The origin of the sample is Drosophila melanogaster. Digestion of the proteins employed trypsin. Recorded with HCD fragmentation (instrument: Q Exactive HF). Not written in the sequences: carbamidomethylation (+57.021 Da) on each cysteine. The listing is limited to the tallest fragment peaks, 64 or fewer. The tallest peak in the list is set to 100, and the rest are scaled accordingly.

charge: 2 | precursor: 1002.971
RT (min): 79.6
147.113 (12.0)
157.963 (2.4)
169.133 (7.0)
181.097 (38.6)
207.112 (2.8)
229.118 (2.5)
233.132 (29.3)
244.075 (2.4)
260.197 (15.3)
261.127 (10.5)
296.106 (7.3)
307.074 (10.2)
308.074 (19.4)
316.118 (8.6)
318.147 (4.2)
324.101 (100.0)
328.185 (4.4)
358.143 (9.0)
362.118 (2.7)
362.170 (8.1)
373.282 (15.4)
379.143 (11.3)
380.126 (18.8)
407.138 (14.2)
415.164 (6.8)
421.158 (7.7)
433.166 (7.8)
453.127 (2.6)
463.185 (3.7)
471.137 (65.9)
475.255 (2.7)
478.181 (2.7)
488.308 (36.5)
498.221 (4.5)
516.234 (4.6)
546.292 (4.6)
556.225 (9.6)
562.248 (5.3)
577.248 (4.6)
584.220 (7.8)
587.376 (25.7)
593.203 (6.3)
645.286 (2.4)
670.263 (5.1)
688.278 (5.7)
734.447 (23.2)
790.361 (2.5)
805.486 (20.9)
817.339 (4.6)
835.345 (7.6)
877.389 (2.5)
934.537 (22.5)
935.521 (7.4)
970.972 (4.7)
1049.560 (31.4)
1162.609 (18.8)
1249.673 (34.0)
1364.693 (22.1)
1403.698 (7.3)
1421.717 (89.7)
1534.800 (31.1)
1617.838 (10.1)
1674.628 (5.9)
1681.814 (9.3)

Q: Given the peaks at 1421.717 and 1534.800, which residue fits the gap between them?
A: With a residue mass of 113.084, leucine or isoleucine (L/I) matches the gap of 113.083.

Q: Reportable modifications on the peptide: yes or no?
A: Yes, the peptide carries oxidation on M3.

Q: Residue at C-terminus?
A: Lysine, written K.

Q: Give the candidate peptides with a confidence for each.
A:
  YCM(+15.99)IGDSLDEAFVDLIK (firm)

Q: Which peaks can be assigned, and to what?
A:
147.11 y1
260.20 y2
373.28 y3
488.31 y4
587.38 y5
734.45 y6
805.49 y7
1049.56 y9
1249.67 y11
1364.69 y12
1421.72 y13
1534.80 y14
324.10 b2
471.14 b3
584.22 b4
1403.70 y13-H2O
1617.84 y15-CH4SO
407.14 b3-CH4SO
453.13 b3-H2O
577.25 b5-CH4SO
296.11 a2
556.23 a4
970.97 precursor-CH4SO^2
229.12 internal LD
233.13 internal M(+15.99)I-CO
261.13 internal M(+15.99)I
308.07 internal CM(+15.99)
318.15 internal M(+15.99)IG
328.19 internal VDL
362.17 internal FVD
421.16 internal CM(+15.99)I
463.19 internal DEAF
475.26 internal FVDL
478.18 internal CM(+15.99)IG

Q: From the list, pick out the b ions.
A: b2, b3 and b4.